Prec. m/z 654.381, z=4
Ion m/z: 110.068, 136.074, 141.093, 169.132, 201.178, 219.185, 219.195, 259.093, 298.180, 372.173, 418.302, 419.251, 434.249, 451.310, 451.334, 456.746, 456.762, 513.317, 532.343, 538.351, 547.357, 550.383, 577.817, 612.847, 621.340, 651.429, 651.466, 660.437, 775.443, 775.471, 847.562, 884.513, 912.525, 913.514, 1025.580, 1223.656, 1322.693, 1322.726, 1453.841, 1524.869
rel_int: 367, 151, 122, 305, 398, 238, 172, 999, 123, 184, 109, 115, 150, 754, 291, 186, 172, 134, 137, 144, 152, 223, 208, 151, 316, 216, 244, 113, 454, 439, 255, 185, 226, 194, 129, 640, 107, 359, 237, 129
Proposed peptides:
#1 (itraq8)-ELLDHLESVLANEPVTVK(itraq8) (confidence 0.99)
Monoisotopic mass: 2613.4839 Da
Intensity explained: 49%
Observed mass: 2613.495 Da
Order not shown by the fragments: L2-D4, V9-L10, N12-E13, P14-V15
Peak assignments: 110.068 -> immonium H | 434.249 -> b(1) | 451.310 -> y(1) | 456.762 -> b(5)++ | 550.383 -> y(2) | 577.817 -> b(7)++ | 621.340 -> b(8)++ | 651.429 -> y(3) | 775.443 -> b(4) | 847.562 -> y(5) | 884.513 -> a(5) | 912.525 -> b(5) | 1025.580 -> b(6) | 1223.656 -> b(8)-H2O | 1322.726 -> b(9)-H2O | 1453.841 -> b(10) | 1524.869 -> b(11)

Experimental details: The sample was prepared from Arachis hypogaea. Experimental condition: run type: fraction series; material: shell; extract: high-pH reversed-phase peptide fraction; itraq channels: mixed treatment conditions. Digested with trypsin. MS used: TripleTOF 5600.